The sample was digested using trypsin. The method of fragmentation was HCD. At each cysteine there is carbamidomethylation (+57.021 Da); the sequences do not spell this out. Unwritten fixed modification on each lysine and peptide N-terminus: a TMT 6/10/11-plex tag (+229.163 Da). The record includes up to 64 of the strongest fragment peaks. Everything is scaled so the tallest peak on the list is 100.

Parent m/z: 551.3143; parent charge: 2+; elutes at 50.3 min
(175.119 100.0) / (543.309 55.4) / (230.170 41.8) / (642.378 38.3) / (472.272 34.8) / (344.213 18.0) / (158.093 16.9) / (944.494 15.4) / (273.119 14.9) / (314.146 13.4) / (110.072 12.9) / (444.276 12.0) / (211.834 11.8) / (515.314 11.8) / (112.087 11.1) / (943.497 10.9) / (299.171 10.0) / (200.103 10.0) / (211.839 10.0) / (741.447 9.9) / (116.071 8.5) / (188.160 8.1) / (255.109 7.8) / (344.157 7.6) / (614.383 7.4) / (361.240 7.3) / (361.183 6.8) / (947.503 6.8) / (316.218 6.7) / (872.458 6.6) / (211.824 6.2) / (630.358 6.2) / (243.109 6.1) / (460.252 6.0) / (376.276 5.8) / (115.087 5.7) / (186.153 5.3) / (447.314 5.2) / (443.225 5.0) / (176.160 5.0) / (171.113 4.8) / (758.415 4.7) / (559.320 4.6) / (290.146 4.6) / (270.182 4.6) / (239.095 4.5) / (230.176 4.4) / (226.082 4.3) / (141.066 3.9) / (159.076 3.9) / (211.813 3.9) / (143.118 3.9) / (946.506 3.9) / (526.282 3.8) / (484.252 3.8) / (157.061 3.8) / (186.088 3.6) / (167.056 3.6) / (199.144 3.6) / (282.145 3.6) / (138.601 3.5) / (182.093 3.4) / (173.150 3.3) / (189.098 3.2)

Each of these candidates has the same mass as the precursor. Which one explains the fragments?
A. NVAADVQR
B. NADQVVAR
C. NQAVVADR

Candidate C, NQAVVADR. Matching b and y ions: 3 for A, 3 for B and 12 for C.

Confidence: confident
Annotation: 175.119 y1+, 543.309 b3+, 230.170 whole tag, 642.378 b4+, 472.272 b2+, 344.213 b1+, 158.093 y1-NH3+, 273.119 y2-NH3+, 444.276 a2+, 515.314 a3+, 112.087 immonium R-NH3, 299.171 int QAV, 200.103 int QA, 741.447 b5+, 344.157 y3-NH3+, 614.383 a4+, 361.183 y3+, 316.218 a1+, 630.358 y6+, 460.252 y4+, 443.225 y4-NH3+, 171.113 int AV, 758.415 y7+, 559.320 y5+, 290.146 y2+, 270.182 int AVV, 143.118 int AV-CO, 526.282 b3-NH3+, 199.144 int VV